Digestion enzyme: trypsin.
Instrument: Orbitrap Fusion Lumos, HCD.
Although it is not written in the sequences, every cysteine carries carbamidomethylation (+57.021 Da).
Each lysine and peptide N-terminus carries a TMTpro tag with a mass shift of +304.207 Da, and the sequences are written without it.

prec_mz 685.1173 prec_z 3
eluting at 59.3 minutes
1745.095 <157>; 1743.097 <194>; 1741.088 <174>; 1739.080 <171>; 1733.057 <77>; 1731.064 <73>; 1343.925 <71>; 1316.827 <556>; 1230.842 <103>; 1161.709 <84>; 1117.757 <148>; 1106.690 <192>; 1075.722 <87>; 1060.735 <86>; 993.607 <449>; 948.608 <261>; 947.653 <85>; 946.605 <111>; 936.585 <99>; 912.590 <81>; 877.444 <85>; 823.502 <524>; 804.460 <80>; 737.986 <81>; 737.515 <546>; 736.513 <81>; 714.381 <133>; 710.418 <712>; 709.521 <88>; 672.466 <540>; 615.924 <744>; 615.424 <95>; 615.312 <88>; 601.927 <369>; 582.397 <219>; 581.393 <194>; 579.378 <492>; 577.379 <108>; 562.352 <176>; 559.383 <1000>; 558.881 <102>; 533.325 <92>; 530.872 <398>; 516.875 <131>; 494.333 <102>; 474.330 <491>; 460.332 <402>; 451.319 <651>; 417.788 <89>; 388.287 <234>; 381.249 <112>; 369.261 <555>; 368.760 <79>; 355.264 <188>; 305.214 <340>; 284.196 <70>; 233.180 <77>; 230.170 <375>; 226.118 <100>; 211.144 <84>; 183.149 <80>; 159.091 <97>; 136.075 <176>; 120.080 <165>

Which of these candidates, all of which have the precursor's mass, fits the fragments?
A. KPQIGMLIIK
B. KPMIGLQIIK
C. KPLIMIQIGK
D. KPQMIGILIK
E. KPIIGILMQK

(E)
Match counts for b and y ions: 6 for A, 5 for B, 11 for C, 5 for D and 22 for E.

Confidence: 99%
Peak annotations:
y1	451.319
y2	579.378
y3	710.418
y4	823.502
y5	936.585
y6	993.607
y7	1106.690
y9	1316.827
b1	737.515
b1++	369.261
b2++	417.788
b3	947.653
b3++	474.330
b4	1060.735
b4++	530.872
b5	1117.757
b5++	559.383
b6	1230.842
b6++	615.924
b7	1343.925
b7++	672.466
b8++	737.986
y2-NH3	562.352
a1	709.521
internal-PI-CO	183.149
internal-PI	211.144
internal-IIG	284.196
internal-PIIG	381.249
internal-PIIGI	494.333
intact tag	305.214